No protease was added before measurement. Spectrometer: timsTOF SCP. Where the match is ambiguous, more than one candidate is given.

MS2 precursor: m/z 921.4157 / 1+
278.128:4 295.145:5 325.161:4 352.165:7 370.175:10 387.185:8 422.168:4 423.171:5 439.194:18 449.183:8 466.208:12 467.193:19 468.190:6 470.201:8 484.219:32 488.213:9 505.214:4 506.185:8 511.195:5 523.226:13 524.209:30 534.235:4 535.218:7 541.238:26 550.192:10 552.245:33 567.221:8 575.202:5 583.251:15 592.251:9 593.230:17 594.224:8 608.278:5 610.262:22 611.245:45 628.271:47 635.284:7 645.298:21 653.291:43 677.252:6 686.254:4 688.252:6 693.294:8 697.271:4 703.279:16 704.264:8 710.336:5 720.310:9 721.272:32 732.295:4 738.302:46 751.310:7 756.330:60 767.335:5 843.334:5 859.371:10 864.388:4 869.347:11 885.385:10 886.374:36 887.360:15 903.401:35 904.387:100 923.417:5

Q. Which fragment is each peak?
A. 552.245 is y5+; 653.291 is y6+; 767.335 is y7+; 864.388 is y8+; 370.175 is b4+; 484.219 is b5+; 541.238 is b6+; 628.271 is b7+; 756.330 is b8+; 534.235 is y5-H2O+; 535.218 is y5-NH3+; 635.284 is y6-H2O+; 352.165 is b4-H2O+; 466.208 is b5-H2O+; 467.193 is b5-NH3+; 523.226 is b6-H2O+; 524.209 is b6-NH3+; 610.262 is b7-H2O+; 611.245 is b7-NH3+; 903.401 is precursor-H2O+; 904.387 is precursor-NH3+; 468.190 is b5-NH3+ M+1

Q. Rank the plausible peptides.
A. GPNTNGSQF (confidence 0.99)

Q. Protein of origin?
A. Peptidyl-prolyl cis-trans isomerase F, mitochondrial (PPIF, P30405), residues 146 to 154 (other genes whose proteins hold it: 8).

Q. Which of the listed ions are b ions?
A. b4, b5, b6, b7 and b8.

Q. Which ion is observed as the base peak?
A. The ion precursor-NH3+ gives the peak at m/z 904.387; it corresponds to the whole peptide after loss of ammonia.